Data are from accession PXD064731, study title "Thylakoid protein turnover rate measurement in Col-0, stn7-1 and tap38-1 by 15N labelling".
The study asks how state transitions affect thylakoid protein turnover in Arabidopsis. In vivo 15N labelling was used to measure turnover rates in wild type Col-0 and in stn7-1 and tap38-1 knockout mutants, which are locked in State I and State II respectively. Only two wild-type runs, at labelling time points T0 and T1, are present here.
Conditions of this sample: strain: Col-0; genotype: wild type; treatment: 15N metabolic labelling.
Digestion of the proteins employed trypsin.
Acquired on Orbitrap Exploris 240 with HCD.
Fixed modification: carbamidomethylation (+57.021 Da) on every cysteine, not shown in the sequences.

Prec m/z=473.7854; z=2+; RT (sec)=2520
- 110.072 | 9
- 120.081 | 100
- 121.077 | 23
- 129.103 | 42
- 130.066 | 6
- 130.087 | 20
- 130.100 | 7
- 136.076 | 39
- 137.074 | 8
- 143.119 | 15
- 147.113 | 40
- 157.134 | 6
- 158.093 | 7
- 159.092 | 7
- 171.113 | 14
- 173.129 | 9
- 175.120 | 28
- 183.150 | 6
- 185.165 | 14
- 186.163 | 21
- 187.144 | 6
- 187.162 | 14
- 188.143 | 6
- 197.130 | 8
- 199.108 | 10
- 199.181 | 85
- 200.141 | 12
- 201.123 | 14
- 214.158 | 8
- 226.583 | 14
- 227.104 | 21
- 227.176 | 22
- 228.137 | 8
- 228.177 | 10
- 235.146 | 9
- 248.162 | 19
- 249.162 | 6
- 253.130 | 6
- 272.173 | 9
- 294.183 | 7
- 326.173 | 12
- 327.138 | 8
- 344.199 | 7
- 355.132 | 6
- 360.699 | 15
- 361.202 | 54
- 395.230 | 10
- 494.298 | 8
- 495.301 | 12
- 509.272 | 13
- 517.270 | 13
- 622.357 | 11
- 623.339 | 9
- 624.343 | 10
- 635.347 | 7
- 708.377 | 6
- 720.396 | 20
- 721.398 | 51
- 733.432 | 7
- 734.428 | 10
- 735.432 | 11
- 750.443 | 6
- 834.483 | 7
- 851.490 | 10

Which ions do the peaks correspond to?
147.113  y1
248.162  y2
395.230  y3
494.298  y4
623.339  y5
720.396  y6
360.699  y6²⁺
227.176  b2
129.103  y1-H2O
130.087  y1-NH3
199.181  a2
326.173  internal-PEV
120.081  imm F

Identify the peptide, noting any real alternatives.
#1 LLPEVFTK: high